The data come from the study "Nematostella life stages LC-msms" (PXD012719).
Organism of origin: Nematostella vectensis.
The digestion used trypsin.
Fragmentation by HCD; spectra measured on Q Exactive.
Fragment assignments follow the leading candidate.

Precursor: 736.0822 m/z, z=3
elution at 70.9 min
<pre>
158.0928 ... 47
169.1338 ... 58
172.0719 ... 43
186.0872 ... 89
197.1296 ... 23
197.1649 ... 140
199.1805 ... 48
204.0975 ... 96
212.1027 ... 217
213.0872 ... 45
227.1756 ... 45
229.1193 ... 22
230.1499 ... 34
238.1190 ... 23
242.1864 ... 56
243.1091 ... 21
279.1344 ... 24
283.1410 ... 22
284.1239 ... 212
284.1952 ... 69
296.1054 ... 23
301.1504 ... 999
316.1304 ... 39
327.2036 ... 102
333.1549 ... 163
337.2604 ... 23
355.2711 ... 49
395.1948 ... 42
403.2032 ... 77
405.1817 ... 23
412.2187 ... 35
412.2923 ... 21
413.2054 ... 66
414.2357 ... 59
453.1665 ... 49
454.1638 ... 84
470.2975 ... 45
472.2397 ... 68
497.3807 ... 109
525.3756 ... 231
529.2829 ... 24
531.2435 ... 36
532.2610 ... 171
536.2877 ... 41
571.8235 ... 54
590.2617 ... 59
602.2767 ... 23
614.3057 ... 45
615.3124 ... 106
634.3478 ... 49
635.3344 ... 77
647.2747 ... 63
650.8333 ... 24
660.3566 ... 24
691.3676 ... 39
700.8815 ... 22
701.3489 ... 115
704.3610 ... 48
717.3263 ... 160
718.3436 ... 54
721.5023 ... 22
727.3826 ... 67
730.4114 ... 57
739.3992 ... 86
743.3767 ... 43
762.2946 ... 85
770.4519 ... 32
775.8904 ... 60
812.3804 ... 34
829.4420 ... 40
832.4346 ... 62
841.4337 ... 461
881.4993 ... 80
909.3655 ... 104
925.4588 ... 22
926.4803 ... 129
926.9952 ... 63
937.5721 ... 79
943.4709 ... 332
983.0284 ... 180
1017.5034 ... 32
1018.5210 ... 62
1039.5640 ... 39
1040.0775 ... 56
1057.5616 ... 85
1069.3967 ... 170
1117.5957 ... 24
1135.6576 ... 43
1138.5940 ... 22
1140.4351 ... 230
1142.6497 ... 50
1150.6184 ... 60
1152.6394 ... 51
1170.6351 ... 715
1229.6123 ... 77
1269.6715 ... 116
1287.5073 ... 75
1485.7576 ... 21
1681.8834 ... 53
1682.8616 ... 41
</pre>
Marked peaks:
- y16(2+), 841.4337
- y9, 943.4709
- b5, 525.3756
- internal PGE, 284.1239
- y19(2+), 983.0284
- y5, 532.2610
- y18(2+), 926.4803
- y12, 1269.6715
- a5, 497.3807
- internal PTK, 327.2036
- b9, 937.5721
- y12(2+), 635.3344
- internal ILG, 284.1952
- y9(2+), 472.2397
- internal PVSE, 413.2054
- y16-H2O(2+), 832.4346
- internal KPST, 414.2357
- b3-H2O(2+), 169.1338
- precursor-NH3(3+), 730.4114
- b2, 242.1864
- y16, 1681.8834
- b3, 355.2711
- y14(2+), 743.3767
- b11, 1135.6576
- y10(2+), 536.2877
- y20(2+), 1039.5640
- internal KPGE, 412.2187
- y6, 660.3566
- b3-H2O, 337.2604
- y2-H2O, 229.1193
- y9-H2O, 925.4588
- b7, 721.5023
- y14, 1485.7576
- b4, 412.2923
Interpretation: KILGIPVSEPTKPGEKPSTDL 99%
PTMs: none | Elemental formula: C99H168N24O32 | Calculated mass: 2205.2256 Da | Error: -0.4 ppm | Taxon: Nematostella vectensis | Measured neutral mass: 2205.225 Da